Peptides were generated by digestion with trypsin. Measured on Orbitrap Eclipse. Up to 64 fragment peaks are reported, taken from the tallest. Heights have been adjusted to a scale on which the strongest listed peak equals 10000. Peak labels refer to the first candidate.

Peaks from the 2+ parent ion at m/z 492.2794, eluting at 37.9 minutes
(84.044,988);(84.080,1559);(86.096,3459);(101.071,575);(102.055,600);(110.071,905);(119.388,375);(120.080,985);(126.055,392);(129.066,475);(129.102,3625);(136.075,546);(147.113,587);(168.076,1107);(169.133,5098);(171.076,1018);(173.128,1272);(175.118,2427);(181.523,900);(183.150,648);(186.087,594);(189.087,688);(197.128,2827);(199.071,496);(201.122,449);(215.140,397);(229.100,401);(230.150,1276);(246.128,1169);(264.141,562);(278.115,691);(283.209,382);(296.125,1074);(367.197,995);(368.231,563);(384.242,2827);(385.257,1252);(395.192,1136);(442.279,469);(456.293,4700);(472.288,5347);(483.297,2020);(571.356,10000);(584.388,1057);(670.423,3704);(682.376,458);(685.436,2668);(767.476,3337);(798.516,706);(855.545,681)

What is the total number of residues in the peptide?
Length: 9 residues.

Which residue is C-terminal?
Residue: arginine (R).

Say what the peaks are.
y1 +R = 175.12; y3 +PL = 385.26; y4 +S = 472.29; y5 +V = 571.36; y6 +V = 670.42; y7 +P = 767.48; y7^2 = 384.24; y3-NH3 = 368.23; b2-H2O = 199.07; b3-H2O = 296.13; b4-H2O = 395.19; a1 = 102.06; a2 = 189.09; internal PV-CO = 169.13; internal PV = 197.13; imm. E-H2O = 84.04; imm. L/I = 86.10

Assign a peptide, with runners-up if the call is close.
ESPVVSPLR (prob. 99%)